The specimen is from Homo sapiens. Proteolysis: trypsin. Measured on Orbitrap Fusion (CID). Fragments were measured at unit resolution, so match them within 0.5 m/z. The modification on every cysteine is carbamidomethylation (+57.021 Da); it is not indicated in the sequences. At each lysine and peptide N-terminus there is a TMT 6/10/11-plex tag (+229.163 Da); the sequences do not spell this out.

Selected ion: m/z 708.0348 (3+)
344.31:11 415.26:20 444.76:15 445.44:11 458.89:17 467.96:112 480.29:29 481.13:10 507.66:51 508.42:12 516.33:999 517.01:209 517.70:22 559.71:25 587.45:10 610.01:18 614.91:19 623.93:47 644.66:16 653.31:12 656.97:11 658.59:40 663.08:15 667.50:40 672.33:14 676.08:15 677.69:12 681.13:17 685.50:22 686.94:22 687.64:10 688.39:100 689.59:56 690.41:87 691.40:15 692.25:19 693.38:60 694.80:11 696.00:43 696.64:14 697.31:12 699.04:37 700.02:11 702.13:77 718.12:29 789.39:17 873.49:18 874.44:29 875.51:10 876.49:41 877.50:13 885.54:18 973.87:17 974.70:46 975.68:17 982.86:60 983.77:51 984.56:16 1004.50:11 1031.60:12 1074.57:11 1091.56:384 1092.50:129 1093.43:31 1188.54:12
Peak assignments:
688.39	y_7
876.49	y_9 +ST
1091.56	y_11 +SQ
415.26	b_3²⁺ +KQN
516.33	b_5²⁺ +SN(+0.98)
623.93	b_7²⁺ +SQ
667.50	b_8²⁺ +S
718.12	b_9²⁺ +T
974.70	b_15²⁺
658.59	b_8-H2O²⁺
702.13	parent-H2O³⁺
877.50	y_9 iso1
1092.50	y_11 iso1
Peptide: KQNSN(+0.98)SQSTPGSSGQR
Confidence: very likely
Error: +0.4 ppm; Explained intensity: 58%; Bonds covered: 6 of 15; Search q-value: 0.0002